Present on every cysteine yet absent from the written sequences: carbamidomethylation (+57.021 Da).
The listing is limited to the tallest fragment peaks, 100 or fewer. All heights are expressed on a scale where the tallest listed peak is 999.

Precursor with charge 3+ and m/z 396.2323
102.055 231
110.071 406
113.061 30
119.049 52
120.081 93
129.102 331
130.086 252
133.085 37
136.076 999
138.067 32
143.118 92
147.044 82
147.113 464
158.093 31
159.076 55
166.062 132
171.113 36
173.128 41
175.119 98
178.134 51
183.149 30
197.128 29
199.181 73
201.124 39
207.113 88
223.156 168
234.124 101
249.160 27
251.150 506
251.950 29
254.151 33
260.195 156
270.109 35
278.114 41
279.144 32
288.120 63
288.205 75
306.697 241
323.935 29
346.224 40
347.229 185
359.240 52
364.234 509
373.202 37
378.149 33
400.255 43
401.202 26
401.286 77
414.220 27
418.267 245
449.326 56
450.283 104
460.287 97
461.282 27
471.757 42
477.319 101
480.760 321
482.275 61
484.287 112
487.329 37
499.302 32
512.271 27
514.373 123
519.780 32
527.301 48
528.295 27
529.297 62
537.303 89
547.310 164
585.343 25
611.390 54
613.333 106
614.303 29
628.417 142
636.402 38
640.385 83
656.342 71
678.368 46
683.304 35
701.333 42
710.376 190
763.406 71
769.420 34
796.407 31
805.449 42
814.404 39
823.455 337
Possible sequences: {"LLHLYEASLK": "99%"}
Modifications: none; Formula: C56H91N13O15; Precursor error: -0.6 ppm; Intensity explained: 67%; Protein: Protein SYM1 (SYM1, Q06563); Taxon: Saccharomyces cerevisiae; Precursor neutral mass: 1185.675 Da; Order not shown by the fragments: none
Fragment matches: [(102.055, "immonium E"), (110.071, "immonium H"), (129.102, "y1-H2O"), (130.086, "y1-NH3"), (136.076, "immonium Y"), (147.113, "y1"), (159.076, "internal AS"), (199.181, "a2"), (201.124, "y4-NH3²⁺"), (223.156, "internal LH-CO"), (251.150, "internal LH"), (260.195, "y2"), (270.109, "internal EAS-H2O"), (288.120, "internal EAS"), (346.224, "b3-H2O"), (347.229, "y3"), (364.234, "b3"), (400.255, "y4-H2O"), (401.202, "internal EASL"), (418.267, "y4"), (449.326, "a4"), (471.757, "y8-H2O²⁺"), (477.319, "b4"), (480.760, "y8²⁺"), (527.301, "internal LHLY"), (528.295, "y9-H2O²⁺"), (529.297, "y5-H2O"), (537.303, "y9²⁺"), (547.310, "y5"), (640.385, "b5"), (710.376, "y6"), (769.420, "b6"), (805.449, "y7-H2O"), (823.455, "y7")]

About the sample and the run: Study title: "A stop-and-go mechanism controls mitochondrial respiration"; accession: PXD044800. Organism of origin: Saccharomyces cerevisiae. The sample: material: mitochondria. Proteolytic enzyme: trypsin. Instrument: Orbitrap Exploris 480.